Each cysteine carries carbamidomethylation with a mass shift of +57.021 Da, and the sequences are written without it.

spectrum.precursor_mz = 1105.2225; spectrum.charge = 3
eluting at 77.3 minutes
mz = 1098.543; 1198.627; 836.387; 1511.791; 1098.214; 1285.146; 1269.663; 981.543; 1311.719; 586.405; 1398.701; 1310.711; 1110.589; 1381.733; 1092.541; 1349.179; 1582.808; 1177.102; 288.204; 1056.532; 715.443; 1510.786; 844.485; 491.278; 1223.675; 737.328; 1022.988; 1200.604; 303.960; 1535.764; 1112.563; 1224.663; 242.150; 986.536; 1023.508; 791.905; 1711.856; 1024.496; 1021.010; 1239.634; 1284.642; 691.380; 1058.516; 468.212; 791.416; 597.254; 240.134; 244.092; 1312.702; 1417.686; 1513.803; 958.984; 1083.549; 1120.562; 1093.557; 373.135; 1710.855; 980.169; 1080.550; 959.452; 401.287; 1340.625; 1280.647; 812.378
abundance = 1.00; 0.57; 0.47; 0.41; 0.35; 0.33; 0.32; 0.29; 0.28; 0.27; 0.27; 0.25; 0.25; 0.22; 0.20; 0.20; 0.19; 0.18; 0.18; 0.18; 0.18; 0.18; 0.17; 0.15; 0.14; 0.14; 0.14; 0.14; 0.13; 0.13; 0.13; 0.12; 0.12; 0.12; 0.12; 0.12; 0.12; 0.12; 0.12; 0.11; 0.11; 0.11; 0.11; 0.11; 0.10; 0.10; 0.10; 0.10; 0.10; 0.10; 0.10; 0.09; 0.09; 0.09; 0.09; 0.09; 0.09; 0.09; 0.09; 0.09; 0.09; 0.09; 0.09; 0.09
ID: AGVGEHADVPGPVMVEEKLEAPDIDLDLELR
Assignment confidence: fairly high, 90%
Runners-up: n/a
Theoretical neutral mass: 3312.6548 Da
Error: -2.7 ppm
Share of listed intensity explained: 35%
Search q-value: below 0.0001
Precursor neutral mass: 3312.646 Da
Stretches of unproven order: A1-D8, P10-K18, P22-D23, I24-E29, L30-R31
Matched peaks:
m/z 288.204: y(2)
m/z 737.328: b(8)
m/z 836.387: b(9)
m/z 986.536: y(8)
m/z 1022.988: b(20) 2+
m/z 1058.516: b(21) 2+
m/z 1083.549: y(9)-H2O
m/z 1098.543: b(22)-NH3 2+
m/z 1198.627: y(10)
m/z 1239.634: y(22) 2+
m/z 1269.663: y(11)
m/z 1280.647: y(23)-NH3 2+
m/z 1398.701: y(12)
m/z 1511.791: y(13)
Probable second peptide in the scan: QIDQEKSELQASLEEAEASLEHEEGKILR/3 at m/z 1103.88, with b(2) 242.150, y(3) 401.287, y(5) 586.405, y(6) 715.443, y(7) 844.485, y(8) 981.543, y(9) 1110.589, y(10) 1223.675, y(12) 1381.733, y(13) 1510.786, y(15) 1710.855

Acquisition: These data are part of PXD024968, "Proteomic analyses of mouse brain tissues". The specimen is from Mus musculus. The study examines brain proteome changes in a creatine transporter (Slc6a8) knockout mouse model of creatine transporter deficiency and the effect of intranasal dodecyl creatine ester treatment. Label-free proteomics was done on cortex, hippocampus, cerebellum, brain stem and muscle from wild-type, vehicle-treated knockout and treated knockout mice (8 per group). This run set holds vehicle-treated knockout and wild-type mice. The proteins were cleaved with trypsin. Instrument: Q Exactive HF, HCD.